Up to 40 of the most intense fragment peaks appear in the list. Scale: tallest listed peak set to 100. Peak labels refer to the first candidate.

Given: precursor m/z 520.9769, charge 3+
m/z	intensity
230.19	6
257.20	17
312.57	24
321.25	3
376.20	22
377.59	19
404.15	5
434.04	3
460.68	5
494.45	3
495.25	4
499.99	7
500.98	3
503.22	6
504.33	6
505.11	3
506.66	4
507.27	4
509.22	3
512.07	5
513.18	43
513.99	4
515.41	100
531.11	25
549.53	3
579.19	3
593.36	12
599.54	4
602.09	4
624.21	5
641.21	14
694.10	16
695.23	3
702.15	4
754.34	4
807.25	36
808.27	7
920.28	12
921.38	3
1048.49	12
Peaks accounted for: 513.18 is y2 | 807.25 is b5 | 531.11 is b3 | 376.20 is y1 | 377.59 is y4++ | 257.20 is y2++ | 694.10 is b4 | 641.21 is y3 | 1048.49 is b7 | 593.36 is b8++ | 920.28 is b6 | 808.27 is b5 M+1 | 503.22 is a3 | 624.21 is y3-NH3 | 460.68 is b6++ | 404.15 is b5++ | 495.25 is y2-H2O | 513.99 is y2 M+1 | 754.34 is y4 | 695.23 is b4 M+1 | 921.38 is b6 M+1 | 434.04 is y5++
Top candidate: (+229.16)-VSDYILQHK(+229.16) (99%)
PTMs: a TMT 6/10/11-plex tag on the N-terminus and a TMT 6/10/11-plex tag on K9
Calculated mass: 1559.9077 Da
Precursor mass error: +0.7 ppm
Share of listed intensity explained: 59%
Backbone bonds with an ion: 6 of 8
Order taken from the database: V1-D3

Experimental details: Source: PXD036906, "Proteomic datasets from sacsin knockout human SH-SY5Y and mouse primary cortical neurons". Organism(s): Mus musculus. The sample was digested using trypsin. Peptides were fragmented with CID. Expect fragment mass errors of up to 0.5 m/z.